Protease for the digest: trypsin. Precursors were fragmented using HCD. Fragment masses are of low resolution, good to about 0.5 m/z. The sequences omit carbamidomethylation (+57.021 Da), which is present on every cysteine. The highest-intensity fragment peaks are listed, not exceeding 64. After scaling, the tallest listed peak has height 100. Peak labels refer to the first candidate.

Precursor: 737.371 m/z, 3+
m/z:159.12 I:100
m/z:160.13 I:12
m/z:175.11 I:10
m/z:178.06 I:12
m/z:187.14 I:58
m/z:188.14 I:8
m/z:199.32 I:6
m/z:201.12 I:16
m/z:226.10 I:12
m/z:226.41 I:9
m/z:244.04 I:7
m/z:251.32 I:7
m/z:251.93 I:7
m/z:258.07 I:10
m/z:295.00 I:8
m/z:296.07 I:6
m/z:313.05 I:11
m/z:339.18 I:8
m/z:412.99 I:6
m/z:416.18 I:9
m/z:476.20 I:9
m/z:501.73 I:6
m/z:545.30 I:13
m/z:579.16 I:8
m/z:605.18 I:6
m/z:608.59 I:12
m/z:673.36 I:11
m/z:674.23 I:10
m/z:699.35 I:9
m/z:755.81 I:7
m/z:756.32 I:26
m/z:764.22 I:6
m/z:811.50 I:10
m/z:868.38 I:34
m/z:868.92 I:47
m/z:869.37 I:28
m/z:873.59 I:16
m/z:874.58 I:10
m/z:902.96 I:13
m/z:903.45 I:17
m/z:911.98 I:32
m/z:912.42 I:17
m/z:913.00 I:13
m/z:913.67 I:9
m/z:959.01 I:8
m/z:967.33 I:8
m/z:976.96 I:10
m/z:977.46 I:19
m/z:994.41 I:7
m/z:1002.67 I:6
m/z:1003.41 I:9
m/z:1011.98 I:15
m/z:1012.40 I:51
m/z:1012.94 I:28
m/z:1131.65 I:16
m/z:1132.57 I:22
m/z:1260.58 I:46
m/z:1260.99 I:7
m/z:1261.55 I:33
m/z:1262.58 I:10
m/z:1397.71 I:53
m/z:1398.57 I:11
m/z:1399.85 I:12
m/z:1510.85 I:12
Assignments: 175.11 is y(1), 416.18 is y(3), 545.30 is y(4), 673.36 is y(5), 873.59 is y(7), 1002.67 is y(8), 501.73 is y(8)++, 1131.65 is y(9), 1260.58 is y(10), 1397.71 is y(11), 699.35 is y(11)++, 1510.85 is y(12), 756.32 is y(12)++, 868.92 is y(14)++, 911.98 is y(15)++, 977.46 is y(16)++, 1012.40 is y(17)++, 187.14 is b(2), 258.07 is b(3), 476.20 is b(9)++, 605.18 is b(11)++, 811.50 is y(13)-H2O++, 903.45 is y(15)-H2O++, 159.12 is a(2), 874.58 is y(7) isotope, 1398.57 is y(11) isotope
Candidate: SVAESPQ[Deamidated]LHEEESLKEQLR [good, 90%]
Modifications: deamidation on Q7
Molecular formula: C93H152N26O36
Theoretical neutral mass: 2209.0863 Da
Intensity explained: 57%
Bond coverage: 14 of 18
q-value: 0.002
Order taken from the database: S1-V2, P6-Q7, S13-L14, Q17-L18